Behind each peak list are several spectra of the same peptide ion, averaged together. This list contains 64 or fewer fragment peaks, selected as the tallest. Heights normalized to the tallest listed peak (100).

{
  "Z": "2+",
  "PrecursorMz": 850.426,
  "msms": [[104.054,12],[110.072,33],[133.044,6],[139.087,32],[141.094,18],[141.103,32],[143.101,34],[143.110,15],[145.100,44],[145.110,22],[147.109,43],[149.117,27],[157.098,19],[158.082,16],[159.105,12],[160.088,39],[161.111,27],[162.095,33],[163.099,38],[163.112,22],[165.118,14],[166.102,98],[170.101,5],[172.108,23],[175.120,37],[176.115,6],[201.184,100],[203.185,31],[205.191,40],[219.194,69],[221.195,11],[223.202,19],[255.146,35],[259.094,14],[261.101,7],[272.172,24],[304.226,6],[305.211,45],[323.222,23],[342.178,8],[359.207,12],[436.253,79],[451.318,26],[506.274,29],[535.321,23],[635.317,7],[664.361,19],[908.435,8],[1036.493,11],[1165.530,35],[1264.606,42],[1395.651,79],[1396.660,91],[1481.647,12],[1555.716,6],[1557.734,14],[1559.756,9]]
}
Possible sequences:
* (itraq8)-MVEQC(cam)LEFSPR [confident]
Chemical formula: C66[13C]7H118N19[15N]O22S2; Monoisotopic mass: 1698.8376 Da; Explained intensity: 26%; From protein: 1-deoxy-D-xylulose 5-phosphate reductoisomerase (dxr, P45568); Protein positions: 42-52; Organism: Escherichia coli; Stretches of unproven order: C5-L6
Peak labels: 436.253 [b_1], 305.211 [cleaved tag], 1264.606 [y_10], 175.120 [y_1], 1165.530 [y_9], 255.146 [y_2-NH3], 506.274 [y_4], 272.172 [y_2], 535.321 [b_2], 664.361 [b_3], 104.054 [immonium M], 359.207 [y_3], 1036.493 [y_8], 342.178 [y_3-NH3], 908.435 [y_7], 635.317 [y_5], 133.044 [immonium C(cam)]

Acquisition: organism=Escherichia coli. Fragmentation type: HCD.